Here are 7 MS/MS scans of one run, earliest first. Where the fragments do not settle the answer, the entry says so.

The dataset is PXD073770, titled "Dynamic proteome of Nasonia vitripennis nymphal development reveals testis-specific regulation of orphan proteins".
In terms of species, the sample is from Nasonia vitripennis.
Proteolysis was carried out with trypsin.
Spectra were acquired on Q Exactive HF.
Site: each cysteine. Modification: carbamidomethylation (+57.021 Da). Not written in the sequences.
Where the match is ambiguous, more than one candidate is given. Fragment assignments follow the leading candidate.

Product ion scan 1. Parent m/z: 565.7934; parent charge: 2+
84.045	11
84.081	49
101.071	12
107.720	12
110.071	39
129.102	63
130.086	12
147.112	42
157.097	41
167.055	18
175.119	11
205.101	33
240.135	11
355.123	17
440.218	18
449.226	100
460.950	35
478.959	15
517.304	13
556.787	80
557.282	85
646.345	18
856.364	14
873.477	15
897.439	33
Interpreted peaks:
84.045: Imm-E-H2O
84.081: Imm-K-NH3
101.071: a1+
129.102: y1-H2O+
130.086: y1-NH3+
147.112: y1+
355.123: b3-NH3+
517.304: y4+
556.787: prec-H2O++
557.282: prec-NH3++
646.345: y5+
856.364: b7+
873.477: y7+
Shortlist: {"QENLENQKK": 0.95}
Error: -0.4 ppm
Matched intensity: 54%
Backbone bonds with an ion: 5 of 8

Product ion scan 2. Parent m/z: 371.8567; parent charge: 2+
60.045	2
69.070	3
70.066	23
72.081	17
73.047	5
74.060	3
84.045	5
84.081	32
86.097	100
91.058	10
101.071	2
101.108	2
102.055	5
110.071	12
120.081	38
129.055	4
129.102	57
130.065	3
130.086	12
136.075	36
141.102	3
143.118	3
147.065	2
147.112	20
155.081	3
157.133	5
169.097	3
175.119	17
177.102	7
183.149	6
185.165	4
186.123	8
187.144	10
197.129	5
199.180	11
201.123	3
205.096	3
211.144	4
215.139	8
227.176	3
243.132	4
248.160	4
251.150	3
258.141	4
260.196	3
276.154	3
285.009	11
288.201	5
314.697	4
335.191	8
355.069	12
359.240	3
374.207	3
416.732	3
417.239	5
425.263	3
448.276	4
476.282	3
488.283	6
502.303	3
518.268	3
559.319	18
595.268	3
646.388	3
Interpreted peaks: none made
Shortlist: no confident match

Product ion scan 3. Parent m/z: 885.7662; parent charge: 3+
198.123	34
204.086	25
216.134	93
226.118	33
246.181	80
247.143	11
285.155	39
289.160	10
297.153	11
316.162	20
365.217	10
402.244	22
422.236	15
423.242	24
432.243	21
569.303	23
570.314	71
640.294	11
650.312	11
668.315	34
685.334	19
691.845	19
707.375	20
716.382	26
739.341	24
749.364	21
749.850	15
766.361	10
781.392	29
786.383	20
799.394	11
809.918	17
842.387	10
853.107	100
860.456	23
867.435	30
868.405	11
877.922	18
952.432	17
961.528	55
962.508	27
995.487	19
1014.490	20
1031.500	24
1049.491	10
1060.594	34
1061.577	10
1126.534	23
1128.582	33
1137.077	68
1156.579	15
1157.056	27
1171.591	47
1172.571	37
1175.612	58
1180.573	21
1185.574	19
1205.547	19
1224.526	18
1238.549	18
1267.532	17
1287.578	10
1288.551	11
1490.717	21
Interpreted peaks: none made
Shortlist: not identified

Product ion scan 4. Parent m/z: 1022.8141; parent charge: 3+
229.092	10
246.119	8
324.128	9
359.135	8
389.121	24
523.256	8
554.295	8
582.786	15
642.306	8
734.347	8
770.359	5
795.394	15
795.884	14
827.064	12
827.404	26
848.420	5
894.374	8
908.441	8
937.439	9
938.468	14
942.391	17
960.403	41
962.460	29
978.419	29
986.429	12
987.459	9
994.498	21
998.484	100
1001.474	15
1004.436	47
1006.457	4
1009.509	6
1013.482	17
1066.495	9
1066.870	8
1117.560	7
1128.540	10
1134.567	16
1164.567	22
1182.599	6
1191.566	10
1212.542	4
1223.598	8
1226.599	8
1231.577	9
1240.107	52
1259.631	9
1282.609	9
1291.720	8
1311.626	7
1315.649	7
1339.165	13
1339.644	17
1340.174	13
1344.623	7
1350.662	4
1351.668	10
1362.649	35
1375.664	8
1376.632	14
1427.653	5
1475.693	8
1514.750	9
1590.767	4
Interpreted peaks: none made
Shortlist: none found

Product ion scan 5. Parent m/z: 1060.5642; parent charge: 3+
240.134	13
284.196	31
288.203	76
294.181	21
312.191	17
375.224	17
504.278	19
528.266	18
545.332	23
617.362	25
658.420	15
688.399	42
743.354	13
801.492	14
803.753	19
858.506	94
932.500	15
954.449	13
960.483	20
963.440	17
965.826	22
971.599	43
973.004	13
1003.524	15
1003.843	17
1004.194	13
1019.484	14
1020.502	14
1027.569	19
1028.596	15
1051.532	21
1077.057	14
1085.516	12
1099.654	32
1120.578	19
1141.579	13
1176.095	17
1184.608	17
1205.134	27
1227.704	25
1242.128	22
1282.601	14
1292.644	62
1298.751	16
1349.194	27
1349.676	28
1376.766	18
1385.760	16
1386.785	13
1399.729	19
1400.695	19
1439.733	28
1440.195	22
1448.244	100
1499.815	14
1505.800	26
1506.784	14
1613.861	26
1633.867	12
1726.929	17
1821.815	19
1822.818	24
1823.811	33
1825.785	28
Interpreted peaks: none made
Shortlist: unidentified

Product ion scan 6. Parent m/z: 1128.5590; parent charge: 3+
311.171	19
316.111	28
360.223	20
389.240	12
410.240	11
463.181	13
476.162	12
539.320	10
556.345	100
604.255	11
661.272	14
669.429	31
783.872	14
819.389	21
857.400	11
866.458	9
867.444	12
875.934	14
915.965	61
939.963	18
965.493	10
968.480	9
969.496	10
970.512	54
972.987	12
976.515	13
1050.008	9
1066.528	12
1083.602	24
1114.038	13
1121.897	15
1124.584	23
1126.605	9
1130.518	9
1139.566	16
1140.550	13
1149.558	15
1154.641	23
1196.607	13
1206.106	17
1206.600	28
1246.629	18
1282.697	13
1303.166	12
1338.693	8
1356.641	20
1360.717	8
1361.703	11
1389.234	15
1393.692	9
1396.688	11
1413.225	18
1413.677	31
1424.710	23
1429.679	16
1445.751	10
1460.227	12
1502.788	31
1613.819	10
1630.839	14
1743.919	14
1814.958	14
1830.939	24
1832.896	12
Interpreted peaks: none made
Shortlist: no confident match

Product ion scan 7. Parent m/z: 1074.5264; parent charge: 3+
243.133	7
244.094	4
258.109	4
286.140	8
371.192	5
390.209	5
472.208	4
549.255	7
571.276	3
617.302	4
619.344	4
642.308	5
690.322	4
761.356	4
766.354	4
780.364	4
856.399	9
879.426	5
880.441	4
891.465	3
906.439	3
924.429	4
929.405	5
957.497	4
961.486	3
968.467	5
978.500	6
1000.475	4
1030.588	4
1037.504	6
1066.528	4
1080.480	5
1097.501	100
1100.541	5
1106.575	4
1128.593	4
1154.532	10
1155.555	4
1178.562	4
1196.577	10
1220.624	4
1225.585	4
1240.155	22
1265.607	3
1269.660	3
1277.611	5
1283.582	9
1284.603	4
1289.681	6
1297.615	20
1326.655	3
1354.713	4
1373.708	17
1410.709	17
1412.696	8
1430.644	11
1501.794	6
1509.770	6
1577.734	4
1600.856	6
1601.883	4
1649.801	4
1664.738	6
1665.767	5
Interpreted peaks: none made
Shortlist: not identified